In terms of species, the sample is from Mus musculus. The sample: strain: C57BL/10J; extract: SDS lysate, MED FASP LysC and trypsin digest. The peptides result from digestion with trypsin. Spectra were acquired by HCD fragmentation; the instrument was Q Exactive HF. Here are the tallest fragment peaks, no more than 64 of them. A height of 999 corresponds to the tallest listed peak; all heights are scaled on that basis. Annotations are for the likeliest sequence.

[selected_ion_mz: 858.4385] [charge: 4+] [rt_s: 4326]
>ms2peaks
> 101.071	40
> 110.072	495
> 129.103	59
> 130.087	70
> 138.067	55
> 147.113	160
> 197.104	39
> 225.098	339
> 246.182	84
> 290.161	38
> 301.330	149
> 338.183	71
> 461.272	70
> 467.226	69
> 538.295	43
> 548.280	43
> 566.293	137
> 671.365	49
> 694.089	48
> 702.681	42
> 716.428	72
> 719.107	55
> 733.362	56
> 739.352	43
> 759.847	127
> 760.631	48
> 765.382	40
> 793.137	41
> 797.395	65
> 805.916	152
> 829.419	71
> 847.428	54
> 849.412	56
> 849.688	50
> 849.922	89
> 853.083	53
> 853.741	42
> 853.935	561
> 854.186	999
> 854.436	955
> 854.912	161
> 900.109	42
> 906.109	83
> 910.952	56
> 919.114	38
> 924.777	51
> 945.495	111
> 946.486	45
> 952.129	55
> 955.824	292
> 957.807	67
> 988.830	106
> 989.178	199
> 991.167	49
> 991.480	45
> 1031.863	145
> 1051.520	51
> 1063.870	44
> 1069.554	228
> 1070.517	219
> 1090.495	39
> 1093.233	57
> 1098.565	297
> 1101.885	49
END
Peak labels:
| m/z | ion |
|---|---|
| 101.071 | immonium Q |
| 110.072 | immonium H |
| 129.103 | y1-18 |
| 130.087 | y1-17 |
| 147.113 | y1 |
| 197.104 | a2 |
| 225.098 | b2 |
| 246.182 | y2 |
| 338.183 | b3 |
| 461.272 | y4 |
| 467.226 | b4 |
| 538.295 | a5 |
| 548.280 | b5-18 |
| 566.293 | b5 |
| 716.428 | y7 |
| 797.395 | y16-17^2 |
| 805.916 | y16^2 |
| 829.419 | b22^3 |
| 853.935 | parent-18^4 |
| 854.186 | parent-17^4 |
| 854.436 | parent-17^4 13C |
| 924.777 | b26^3 |
| 945.495 | y10 |
| 955.824 | y27^3 |
| 957.807 | b27^3 |
| 1031.863 | y29^3 |
| 1069.554 | y30^3 |
| 1098.565 | y31^3 |
Proposed peptide: HSIEVPIPRDGEYVVEVRAHSDGGDGVVSQVK
Match probability: 90%
Modified residues: none | Chemical formula: C148H236N44O50 | Monoisotopic mass: 3429.7277 Da | Mass error: -0.8 ppm | Matched intensity: 70% | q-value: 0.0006 | Taxon: Mus musculus | Measured neutral mass: 3429.725 Da | Order taken from the database: P6-E16, V17-D22, G23-D25, S29-Q30